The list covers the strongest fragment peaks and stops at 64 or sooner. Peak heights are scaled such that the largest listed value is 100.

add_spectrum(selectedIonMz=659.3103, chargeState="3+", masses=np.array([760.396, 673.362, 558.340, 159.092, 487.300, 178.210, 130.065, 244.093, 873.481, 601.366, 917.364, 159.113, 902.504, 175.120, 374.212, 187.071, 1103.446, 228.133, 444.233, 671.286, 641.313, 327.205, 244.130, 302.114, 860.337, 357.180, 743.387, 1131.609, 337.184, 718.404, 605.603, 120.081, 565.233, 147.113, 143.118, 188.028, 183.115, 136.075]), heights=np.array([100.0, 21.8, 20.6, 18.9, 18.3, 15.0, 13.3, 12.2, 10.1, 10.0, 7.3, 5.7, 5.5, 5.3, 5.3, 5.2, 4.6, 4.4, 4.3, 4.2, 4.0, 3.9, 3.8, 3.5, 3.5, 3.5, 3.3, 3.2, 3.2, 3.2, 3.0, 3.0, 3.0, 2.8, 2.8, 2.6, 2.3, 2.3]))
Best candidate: GEGLDQAMDWLSN(+0.98)ALQAR
Probability: 99%
Close rivals: none in contention
Modified residues: deamidation on N13
Formula: C83H130N24O30S
Share of listed intensity explained: 69%
Backbone bonds with an ion: 11 of 17
Protein match: ADP-ribosylation factor-like protein 1 (LOC118263374, A0A9R0CW47)
Taxon: Spodoptera frugiperda
Observed mass: 1974.909 Da
Explained peaks: 175.120 [y1 +R], 374.212 [y3 +QA], 487.300 [y4 +L], 558.340 [y5 +A], 673.362 [y6 +N(+0.98)], 337.184 [y6^2+], 760.396 [y7 +S], 873.481 [y8 +L], 187.071 [b2 +GE], 244.093 [b3 +G], 357.180 [b4 +L], 917.364 [b9], 1103.446 [b10 +W], 302.114 [internal-DW], 159.092 [imm(W)]

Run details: Organisms in this study: Spodoptera frugiperda and Trichoplusia ni. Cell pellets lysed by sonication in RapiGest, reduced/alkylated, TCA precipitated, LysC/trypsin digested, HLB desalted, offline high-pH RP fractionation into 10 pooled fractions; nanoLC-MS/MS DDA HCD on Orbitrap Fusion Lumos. Sample details: strain: High Five; material: cells; extract: tryptic peptides, high pH reversed-phase prefractionated; method: MaxQuant Andromeda peak list, HCD FTMS. Digestion protease: trypsin. These are deconvoluted peaks, so an ion of higher charge, the precursor included, can appear at its 1+ m/z.